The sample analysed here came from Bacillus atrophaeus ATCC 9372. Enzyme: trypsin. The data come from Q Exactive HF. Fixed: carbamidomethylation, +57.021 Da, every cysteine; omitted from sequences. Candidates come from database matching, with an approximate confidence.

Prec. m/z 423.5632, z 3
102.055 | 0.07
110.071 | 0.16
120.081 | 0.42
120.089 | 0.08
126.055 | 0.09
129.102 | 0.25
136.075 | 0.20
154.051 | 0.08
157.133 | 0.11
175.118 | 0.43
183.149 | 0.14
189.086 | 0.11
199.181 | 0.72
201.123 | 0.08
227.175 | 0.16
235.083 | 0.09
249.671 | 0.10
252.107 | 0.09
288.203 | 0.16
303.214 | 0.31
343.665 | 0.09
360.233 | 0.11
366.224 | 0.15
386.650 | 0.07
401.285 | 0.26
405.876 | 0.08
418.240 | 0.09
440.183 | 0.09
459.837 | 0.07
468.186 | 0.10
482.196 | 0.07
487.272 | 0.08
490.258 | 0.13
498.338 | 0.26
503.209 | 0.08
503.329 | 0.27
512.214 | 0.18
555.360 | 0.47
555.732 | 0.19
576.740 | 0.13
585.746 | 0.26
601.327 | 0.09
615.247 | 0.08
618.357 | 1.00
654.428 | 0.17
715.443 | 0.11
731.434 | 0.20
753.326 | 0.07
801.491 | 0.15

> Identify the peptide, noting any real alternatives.
SENHFVGPLIR
Confidence in the match: very high
Alternative assignments: none in contention

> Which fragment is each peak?
555.360	y5+
175.118	y1+
120.081	imm F
498.338	y4+
401.285	y3+
654.428	y6+
288.203	y2+
110.071	imm H
801.491	y7+
189.086	a2+
468.186	b4+
249.671	y4++
615.247	b5+
102.055	imm E
753.326	b7-H2O+

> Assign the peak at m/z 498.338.
For m/z 498.338, the assignment is y4+: the last 4 residues (PLIR), charge 1+.

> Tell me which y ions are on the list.
y1, y2, y3, y4, y5, y6 and y7.